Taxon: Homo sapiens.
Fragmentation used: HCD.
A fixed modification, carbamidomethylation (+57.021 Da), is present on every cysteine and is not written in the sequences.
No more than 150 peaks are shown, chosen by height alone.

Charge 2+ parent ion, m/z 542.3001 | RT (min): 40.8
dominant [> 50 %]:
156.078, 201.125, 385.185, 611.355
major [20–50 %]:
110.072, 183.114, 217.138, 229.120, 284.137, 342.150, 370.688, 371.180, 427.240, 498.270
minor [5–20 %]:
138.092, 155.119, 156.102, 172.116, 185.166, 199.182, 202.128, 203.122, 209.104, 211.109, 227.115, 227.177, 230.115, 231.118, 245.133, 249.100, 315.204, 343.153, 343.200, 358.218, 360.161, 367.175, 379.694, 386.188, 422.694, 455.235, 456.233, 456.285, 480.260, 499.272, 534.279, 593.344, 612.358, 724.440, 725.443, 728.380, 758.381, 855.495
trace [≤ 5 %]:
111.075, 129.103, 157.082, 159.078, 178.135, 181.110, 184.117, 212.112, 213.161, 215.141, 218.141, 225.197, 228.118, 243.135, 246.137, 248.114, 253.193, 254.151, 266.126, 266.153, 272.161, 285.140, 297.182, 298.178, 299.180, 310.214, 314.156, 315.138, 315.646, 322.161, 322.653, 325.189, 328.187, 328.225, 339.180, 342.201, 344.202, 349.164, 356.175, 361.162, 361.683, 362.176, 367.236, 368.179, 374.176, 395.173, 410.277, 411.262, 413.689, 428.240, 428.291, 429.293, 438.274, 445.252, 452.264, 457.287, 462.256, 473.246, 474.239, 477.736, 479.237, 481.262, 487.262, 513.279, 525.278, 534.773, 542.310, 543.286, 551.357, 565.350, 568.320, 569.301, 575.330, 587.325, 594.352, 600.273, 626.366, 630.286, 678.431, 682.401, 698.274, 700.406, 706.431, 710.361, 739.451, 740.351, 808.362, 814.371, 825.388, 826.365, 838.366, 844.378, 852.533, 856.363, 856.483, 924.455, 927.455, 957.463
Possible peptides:
1. EVMILITGAH, 99%
Modifications: none
Elemental formula: C48H82N12O14S
Theoretical neutral mass: 1082.5794 Da
Precursor mass error: +5.7 ppm
Share of listed intensity explained: 68%
Labelled peaks:
| m/z | ion |
|---|---|
| 110.072 | imm. H |
| 111.075 | imm. H 13C |
| 156.078 | y1 |
| 157.082 | y1 13C |
| 159.078 | int TG |
| 199.182 | int IL-CO |
| 201.125 | a2 |
| 202.128 | a2 13C |
| 203.122 | int VM-CO |
| 209.104 | y2-H2O |
| 211.109 | b2-H2O |
| 212.112 | b2-H2O 13C |
| 215.141 | int IT |
| 217.138 | int MI-CO |
| 218.141 | int MI-CO 13C |
| 227.115 | y2 |
| 227.177 | int IL |
| 228.118 | y2 13C |
| 229.120 | b2 |
| 230.115 | int TGA |
| 231.118 | int VM |
| 245.133 | int MI |
| 246.137 | int MI 13C |
| 254.151 | int ITG-H2O |
| 266.126 | y3-H2O |
| 272.161 | int ITG |
| 284.137 | y3 |
| 285.140 | y3 13C |
| 310.214 | int LIT-H2O |
| 328.225 | int LIT |
| 342.150 | b3-H2O |
| 343.153 | b3-H2O 13C |
| 343.200 | int ITGA |
| 344.202 | int VMI |
| 358.218 | int MIL |
| 360.161 | b3 |
| 361.162 | b3 13C |
| 367.175 | y4-H2O |
| 368.179 | y4-H2O 13C |
| 385.185 | y4 |
| 386.188 | y4 13C |
| 445.252 | a4 |
| 455.235 | b4-H2O |
| 457.287 | int VMIL |
| 473.246 | b4 |
| 480.260 | y5-H2O |
| 481.262 | y5-H2O 13C |
| 498.270 | y5 |
| 499.272 | y5 13C |
| 568.320 | b5-H2O |
| 593.344 | y6-H2O |
| 594.352 | y6-H2O 13C |
| 611.355 | y6 |
| 612.358 | y6 13C |
| 706.431 | y7-H2O |
| 724.440 | y7 |
| 725.443 | y7 13C |